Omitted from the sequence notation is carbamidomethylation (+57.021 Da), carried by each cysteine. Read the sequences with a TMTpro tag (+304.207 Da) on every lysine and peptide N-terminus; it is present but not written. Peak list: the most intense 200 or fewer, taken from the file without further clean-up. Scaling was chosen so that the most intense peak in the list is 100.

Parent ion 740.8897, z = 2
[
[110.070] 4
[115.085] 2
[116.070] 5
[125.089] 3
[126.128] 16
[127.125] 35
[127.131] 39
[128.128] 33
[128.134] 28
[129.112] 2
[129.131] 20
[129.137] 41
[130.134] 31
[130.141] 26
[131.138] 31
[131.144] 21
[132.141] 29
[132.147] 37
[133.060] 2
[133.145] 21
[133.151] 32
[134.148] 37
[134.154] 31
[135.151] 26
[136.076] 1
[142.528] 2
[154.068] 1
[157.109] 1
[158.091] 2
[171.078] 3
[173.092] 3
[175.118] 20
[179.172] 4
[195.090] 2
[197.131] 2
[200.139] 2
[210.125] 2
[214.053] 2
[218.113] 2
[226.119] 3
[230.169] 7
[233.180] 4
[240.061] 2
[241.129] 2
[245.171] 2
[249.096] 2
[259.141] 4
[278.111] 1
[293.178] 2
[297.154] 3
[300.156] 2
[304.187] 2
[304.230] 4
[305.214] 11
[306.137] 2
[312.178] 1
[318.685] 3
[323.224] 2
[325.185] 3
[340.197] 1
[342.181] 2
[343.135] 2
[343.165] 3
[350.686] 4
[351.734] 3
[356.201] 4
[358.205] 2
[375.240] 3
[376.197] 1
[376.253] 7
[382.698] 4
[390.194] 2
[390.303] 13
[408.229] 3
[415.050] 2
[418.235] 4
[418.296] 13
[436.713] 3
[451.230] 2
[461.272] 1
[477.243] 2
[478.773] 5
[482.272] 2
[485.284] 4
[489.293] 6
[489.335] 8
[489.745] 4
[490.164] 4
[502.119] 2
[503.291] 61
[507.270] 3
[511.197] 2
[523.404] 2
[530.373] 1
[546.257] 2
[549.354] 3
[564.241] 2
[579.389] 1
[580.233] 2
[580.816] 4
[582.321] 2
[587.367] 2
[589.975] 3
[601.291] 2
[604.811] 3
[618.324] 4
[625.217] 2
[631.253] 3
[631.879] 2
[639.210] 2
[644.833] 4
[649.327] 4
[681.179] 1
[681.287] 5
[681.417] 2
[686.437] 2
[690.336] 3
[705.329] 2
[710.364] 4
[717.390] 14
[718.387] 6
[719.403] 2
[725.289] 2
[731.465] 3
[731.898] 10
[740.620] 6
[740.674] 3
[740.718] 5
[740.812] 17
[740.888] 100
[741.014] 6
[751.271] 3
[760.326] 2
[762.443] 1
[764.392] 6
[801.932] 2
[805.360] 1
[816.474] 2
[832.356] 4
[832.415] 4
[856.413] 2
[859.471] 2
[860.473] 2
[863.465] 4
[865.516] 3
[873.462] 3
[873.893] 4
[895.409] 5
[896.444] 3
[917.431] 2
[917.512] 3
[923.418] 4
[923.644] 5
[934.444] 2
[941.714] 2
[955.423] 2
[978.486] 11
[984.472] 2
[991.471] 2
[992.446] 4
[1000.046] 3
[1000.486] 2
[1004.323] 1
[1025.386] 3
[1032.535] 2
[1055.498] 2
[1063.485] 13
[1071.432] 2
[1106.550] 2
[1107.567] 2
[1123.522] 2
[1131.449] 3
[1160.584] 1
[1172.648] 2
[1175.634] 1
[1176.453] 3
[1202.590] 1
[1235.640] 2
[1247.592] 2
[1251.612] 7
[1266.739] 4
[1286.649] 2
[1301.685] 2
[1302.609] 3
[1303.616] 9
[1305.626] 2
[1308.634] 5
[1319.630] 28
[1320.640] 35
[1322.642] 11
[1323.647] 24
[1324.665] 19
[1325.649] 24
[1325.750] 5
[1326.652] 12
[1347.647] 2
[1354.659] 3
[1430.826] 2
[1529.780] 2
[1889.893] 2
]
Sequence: LACDVDQVTR - 99%
Mods: only the fixed ones
Molecular formula: C55[13C]7H106N16[15N]2O21S
Error: -1.9 ppm
Bond coverage: 8 of 9
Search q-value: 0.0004
Organism: Homo sapiens
Precursor neutral mass: 1479.765 Da
Residues the ladder does not order: V8-T9
Fragment matches:
ion	m/z
tag reporter	126.128
tag reporter	127.125
tag reporter	127.131
tag reporter	128.128
tag reporter	128.134
immonium R	129.112
tag reporter	129.131
tag reporter	129.137
tag reporter	130.134
tag reporter	130.141
tag reporter	131.138
tag reporter	131.144
tag reporter	132.141
tag reporter	132.147
tag reporter	133.145
tag reporter	133.151
tag reporter	134.148
tag reporter	134.154
tag reporter	135.151
y1-18	157.109
y1-17	158.091
y1	175.118
y2-17	259.141
intact tag	305.214
y6-17^2+	350.686
y3-17	358.205
y3	375.240
a1	390.303
b1	418.296
y4-18	485.284
b2	489.335
y4	503.291
y5-17	601.291
y5	618.324
y6	717.390
parent^2+	740.888
b4	764.392
y7	832.415
b5	863.465
b6	978.486
y8	992.446
y9	1063.485
b7	1106.550

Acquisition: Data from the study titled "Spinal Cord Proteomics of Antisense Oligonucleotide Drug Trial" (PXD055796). Taxon: Homo sapiens. Sample conditions: run type: fraction series; material: spinal cord tissue; extract: high-pH reversed-phase peptide fraction; fraction: 58. Protease: trypsin. Instrument: Orbitrap Astral (fragmentation by HCD).